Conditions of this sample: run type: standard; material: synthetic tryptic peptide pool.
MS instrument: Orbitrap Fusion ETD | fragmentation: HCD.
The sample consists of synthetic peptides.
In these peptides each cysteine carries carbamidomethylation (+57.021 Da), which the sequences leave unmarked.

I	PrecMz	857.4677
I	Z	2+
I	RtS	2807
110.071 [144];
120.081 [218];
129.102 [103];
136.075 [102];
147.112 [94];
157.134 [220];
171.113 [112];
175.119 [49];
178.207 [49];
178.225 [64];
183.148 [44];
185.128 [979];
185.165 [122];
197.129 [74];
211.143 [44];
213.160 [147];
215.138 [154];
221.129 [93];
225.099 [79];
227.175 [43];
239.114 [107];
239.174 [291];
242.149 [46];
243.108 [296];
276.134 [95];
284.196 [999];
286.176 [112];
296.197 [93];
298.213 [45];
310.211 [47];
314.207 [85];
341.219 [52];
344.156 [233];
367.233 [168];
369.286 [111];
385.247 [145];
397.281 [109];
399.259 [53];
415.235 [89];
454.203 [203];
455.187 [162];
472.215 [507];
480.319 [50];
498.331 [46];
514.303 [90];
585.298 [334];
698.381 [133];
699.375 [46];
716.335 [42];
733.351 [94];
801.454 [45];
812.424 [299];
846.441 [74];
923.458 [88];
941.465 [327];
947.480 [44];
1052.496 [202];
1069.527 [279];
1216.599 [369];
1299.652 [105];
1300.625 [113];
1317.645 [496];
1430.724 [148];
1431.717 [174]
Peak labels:
H immonium: 110.071
F immonium: 120.081
a(2): 157.134
int. AV: 171.113
b(2): 185.128
int. VL-CO: 185.165
int. LT-H2O: 197.129
int. VL: 213.160
int. LT: 215.138
y(2)-H2O: 225.099
int. LI: 227.175
int. TH: 239.114
int. IQ: 242.149
y(2): 243.108
int. FQ: 276.134
b(3): 284.196
int. VLT-H2O: 296.197
int. VLT: 314.207
int. NLI: 341.219
y(3): 344.156
a(4): 369.286
int. AVLT: 385.247
b(4): 397.281
y(4)-H2O: 454.203
y(4)-NH3: 455.187
y(4): 472.215
b(5)-H2O: 480.319
b(5): 498.331
y(5): 585.298
y(6): 698.381
y(6) isotope: 699.375
y(7): 812.424
y(8)-H2O: 923.458
y(8): 941.465
y(9)-NH3: 1052.496
y(9): 1069.527
y(10): 1216.599
y(11)-NH3: 1300.625
y(11): 1317.645
y(12): 1430.724
y(12) isotope: 1431.717
Sequences that fit:
1) LAVLTFQENLIQTHS - 0.90
Modifications: none | Formula: C77H124N20O24 | Mass error: +6.5 ppm | Peptide ends: one end was not made by the enzyme | Stretches of unproven order: L1-A2, H14-S15